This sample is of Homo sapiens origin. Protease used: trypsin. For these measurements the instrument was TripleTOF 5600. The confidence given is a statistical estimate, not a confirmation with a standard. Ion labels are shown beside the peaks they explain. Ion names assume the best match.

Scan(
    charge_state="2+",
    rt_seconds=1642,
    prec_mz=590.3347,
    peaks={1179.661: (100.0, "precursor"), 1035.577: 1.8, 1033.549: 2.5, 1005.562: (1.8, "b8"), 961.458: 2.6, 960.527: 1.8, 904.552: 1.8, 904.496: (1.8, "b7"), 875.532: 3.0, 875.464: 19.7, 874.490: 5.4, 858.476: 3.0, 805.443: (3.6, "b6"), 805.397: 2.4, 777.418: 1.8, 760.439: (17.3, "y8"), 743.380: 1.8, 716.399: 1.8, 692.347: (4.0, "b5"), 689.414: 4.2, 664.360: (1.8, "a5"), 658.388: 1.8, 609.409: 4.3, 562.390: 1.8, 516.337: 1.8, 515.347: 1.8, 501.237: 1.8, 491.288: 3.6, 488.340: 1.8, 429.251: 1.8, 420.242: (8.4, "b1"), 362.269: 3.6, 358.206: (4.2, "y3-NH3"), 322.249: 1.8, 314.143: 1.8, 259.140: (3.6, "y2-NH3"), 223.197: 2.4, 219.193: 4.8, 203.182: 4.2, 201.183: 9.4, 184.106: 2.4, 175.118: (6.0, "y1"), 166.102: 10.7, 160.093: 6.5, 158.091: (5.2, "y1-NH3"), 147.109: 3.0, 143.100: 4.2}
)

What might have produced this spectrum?
[iTRAQ8plex]-DAGSGLVTR, probability 0.99

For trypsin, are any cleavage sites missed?
Zero missed sites.

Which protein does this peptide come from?
Chitobiosyldiphosphodolichol beta-mannosyltransferase (ALG1, Q9BT22), residues 264 to 272.

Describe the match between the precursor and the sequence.
Error -1.1 ppm vs. calculated m/z 590.3354.

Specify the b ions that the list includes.
b1, b5, b6, b7 and b8.